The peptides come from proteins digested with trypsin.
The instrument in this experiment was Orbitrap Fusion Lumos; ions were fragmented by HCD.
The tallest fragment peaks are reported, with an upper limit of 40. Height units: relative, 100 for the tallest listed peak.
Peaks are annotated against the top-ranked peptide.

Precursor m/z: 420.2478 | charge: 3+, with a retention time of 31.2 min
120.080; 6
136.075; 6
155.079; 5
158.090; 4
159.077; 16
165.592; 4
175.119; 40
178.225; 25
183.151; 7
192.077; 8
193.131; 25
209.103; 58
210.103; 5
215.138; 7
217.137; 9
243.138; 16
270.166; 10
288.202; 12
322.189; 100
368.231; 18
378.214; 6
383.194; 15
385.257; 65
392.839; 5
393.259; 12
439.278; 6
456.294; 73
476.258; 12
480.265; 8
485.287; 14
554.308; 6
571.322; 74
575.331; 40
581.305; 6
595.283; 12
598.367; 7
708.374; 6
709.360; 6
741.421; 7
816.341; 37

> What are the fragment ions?
175.119 y1 +R
288.202 y2 +L
385.257 y3 +P
193.131 y3 2+
456.294 y4 +A
571.322 y5 +D
741.421 y7 +GL
209.103 b2 +AH
322.189 b3 +I
575.331 b6 +VPG
158.090 y1-NH3
368.231 y3-NH3
383.194 int PGLD

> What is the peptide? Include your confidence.
#1 AHIVPGLDAPLR: 99%

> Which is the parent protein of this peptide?
Uncharacterized protein (I4F81_010875, A0ACC3CF38, Pyropia yezoensis), residues 306 to 317.